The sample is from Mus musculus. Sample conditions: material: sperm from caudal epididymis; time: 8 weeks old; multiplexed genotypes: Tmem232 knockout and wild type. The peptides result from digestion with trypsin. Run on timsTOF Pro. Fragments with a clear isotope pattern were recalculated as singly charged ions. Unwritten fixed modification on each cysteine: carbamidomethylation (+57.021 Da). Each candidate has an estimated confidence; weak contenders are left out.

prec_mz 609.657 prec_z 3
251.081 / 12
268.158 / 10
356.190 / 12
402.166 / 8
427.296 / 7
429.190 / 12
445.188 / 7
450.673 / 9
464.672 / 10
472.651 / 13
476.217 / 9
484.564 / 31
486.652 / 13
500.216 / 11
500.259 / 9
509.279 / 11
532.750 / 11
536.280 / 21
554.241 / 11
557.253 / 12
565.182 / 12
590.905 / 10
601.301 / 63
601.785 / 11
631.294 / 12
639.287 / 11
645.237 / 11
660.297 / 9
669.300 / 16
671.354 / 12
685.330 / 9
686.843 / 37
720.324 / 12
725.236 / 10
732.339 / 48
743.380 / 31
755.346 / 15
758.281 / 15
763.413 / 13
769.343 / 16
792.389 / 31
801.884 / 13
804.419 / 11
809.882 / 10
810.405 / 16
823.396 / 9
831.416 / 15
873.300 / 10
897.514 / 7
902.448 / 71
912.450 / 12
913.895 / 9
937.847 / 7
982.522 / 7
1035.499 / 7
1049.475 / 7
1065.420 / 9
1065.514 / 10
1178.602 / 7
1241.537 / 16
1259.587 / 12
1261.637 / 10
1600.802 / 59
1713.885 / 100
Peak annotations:
356.190 → y_3-NH3
429.190 → GHYA internal
601.301 → y_5
601.785 → y_10^2+
686.843 → y_12^2+
732.339 → y_6
743.380 → y_13^2+
792.389 → y_14-NH3^2+
831.416 → y_7
902.448 → y_8
1065.514 → y_9
1259.587 → y_11
1600.802 → y_14
1713.885 → y_15
First choice: ILDLLGHYAVMNNPTR, 0.99
PTMs: none
Formula: C81H131N23O23S
Calculated mass: 1825.9509 Da
Explained intensity: 48%
Bond coverage: 11 of 15
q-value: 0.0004
Taxon: Mus musculus
Specificity: one end was not made by the enzyme
Order not shown by the fragments: N12-R16